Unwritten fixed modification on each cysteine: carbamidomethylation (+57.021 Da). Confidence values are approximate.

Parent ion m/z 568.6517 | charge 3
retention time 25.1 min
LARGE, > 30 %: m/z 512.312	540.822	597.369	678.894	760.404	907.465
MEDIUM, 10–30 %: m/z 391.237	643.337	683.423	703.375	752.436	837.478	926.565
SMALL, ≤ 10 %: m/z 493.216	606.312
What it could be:
1. EAFYLGPPTKDKLPK 0.90
Mods: none
Elemental formula: C81H126N18O22
Error: +2.3 ppm
Intensity explained: 63%
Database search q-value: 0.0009
Measured neutral mass: 1702.933 Da
Assignments: 493.216 (b4-H2O), 512.312 (y9^2+), 540.822 (y10^2+), 597.369 (y11^2+), 678.894 (y12^2+), 752.436 (y13^2+), 926.565 (y8)

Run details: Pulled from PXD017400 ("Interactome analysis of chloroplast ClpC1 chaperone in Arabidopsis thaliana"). Species: Arabidopsis thaliana. Experimental condition: material: rosette leaf, StrepTactin affinity eluate. The peptides result from digestion with trypsin. Note that the instrument was Q Exactive.